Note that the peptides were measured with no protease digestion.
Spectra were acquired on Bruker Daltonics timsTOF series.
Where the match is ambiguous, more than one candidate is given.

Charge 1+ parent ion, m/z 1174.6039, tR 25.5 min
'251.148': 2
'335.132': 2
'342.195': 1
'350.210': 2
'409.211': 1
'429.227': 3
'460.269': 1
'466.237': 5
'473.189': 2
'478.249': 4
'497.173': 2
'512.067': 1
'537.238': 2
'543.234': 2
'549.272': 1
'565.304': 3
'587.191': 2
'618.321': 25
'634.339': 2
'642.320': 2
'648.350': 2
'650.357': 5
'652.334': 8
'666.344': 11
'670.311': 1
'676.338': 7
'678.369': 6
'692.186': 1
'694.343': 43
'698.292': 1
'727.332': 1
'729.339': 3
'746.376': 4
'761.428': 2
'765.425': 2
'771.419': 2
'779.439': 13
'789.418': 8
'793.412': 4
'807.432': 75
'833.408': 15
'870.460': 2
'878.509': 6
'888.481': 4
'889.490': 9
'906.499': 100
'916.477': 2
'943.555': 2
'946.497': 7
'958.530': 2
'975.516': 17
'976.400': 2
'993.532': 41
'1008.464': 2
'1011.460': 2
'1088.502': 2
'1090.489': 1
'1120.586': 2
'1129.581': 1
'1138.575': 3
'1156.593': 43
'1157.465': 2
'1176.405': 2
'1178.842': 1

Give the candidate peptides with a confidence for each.
EVISQHLVSY
Probability correct: 99%

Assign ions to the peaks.
y5 at 618.321; y6 at 746.376; y7 at 833.408; y8 at 946.497; b3 at 342.195; b4 at 429.227; b6 at 694.343; b7 at 807.432; b8 at 906.499; b9 at 993.532; y6-NH3 at 729.339; b6-H2O at 676.338; b7-H2O at 789.418; b8-H2O at 888.481; b9-H2O at 975.516; a6 at 666.344; a7 at 779.439; a8 at 878.509; precursor-H2O at 1156.593; internal HL at 251.148; internal HLV at 350.210; internal ISQH at 466.237

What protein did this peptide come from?
Nucleoprotein TPR (TPR, P12270), residues 531 to 540.

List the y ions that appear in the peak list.
y5, y6, y7 and y8.

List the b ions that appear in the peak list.
b3, b4, b6, b7, b8 and b9.

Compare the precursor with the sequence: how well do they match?
The m/z should be 1174.6103 in theory, so the error is -5.4 ppm.